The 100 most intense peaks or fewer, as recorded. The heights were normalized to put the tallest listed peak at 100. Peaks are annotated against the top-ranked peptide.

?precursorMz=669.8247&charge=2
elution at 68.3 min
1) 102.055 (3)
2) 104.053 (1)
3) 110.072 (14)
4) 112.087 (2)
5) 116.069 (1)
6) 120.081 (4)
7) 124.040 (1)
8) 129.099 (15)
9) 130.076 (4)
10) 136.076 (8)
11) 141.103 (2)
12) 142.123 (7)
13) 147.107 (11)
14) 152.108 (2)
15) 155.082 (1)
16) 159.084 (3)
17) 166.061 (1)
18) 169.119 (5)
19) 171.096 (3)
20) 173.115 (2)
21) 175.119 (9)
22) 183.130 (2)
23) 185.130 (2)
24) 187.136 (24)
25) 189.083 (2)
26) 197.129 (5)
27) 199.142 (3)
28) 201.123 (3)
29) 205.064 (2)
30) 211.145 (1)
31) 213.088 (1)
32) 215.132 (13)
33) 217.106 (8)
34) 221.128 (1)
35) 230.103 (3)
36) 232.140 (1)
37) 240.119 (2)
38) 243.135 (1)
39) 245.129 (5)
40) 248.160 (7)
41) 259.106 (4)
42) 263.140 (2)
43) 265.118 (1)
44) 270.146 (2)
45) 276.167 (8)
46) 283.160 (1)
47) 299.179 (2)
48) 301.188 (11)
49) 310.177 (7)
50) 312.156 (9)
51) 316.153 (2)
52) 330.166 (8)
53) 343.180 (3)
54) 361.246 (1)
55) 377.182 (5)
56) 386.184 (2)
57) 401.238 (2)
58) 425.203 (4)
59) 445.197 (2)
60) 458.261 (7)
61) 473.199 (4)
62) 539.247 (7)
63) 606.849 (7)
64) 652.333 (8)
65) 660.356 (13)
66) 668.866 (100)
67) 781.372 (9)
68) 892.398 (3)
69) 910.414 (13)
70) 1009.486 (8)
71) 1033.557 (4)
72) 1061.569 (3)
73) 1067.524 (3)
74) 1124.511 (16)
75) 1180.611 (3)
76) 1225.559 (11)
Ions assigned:
y2: 310.177
y3: 425.203
y4: 539.247
y5: 652.333
y6: 781.372
y7: 910.414
y8: 1009.486
y9: 1124.511
y10: 1225.559
b3: 330.166
y7-H2O: 892.398
b2-H2O: 197.129
b3-H2O: 312.156
TDV internal: 316.153
TDVE internal: 445.197
imm E: 102.055
imm Y: 136.076
Best candidate: ITDVEELNDYK - 0.99
Mods: none; Chemical formula: C58H91N13O23; Theoretical neutral mass: 1337.6351 Da; Precursor error: -0.2 ppm; Intensity explained: 26%; Bond coverage: 9 of 10; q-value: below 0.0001; Protein: Crooked neck-like protein 1 (CRNKL1, F1P3Q8); Protein's organism: Gallus gallus; Observed mass: 1337.635 Da

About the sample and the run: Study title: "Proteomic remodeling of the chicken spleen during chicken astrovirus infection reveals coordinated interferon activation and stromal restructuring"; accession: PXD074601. Organism(s): Gallus gallus. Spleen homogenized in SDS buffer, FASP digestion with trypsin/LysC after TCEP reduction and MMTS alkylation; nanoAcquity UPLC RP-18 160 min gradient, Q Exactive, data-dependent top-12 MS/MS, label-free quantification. Conditions of this sample: strain: specific-pathogen-free White Leghorn; material: spleen; time: 4 days post-infection. Digested with trypsin. Measurements were performed with Q Exactive as the instrument.